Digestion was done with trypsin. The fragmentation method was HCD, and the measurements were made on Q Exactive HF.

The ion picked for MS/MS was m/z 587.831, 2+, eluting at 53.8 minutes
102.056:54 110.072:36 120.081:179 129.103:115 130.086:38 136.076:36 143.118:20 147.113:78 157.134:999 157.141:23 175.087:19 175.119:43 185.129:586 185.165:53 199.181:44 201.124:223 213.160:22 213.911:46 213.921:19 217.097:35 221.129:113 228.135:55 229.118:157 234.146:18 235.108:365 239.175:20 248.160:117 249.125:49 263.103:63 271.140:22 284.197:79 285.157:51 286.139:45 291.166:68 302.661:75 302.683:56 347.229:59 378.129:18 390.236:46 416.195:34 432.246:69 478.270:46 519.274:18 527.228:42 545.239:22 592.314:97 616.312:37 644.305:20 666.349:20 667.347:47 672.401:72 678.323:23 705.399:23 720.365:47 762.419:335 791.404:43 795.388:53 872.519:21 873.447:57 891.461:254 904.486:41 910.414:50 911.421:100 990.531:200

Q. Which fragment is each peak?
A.
* 147.113 = y1
* 248.160 = y2
* 347.229 = y3
* 478.270 = y4
* 592.314 = y5
* 705.399 = y6
* 762.419 = y7
* 891.461 = y8
* 990.531 = y9
* 185.129 = b2
* 284.197 = b3
* 129.103 = y1-H2O
* 130.086 = y1-NH3
* 873.447 = y8-H2O
* 157.134 = a2
* 185.165 = internal-IV-CO
* 201.124 = internal-VT
* 213.160 = internal-IV
* 228.135 = internal-IN
* 229.118 = internal-VE
* 285.157 = internal-GIN
* 286.139 = internal-VEG
* 416.195 = internal-GINM
* 102.056 = immonium E

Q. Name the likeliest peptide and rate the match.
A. AIVEGINMVTK - 99%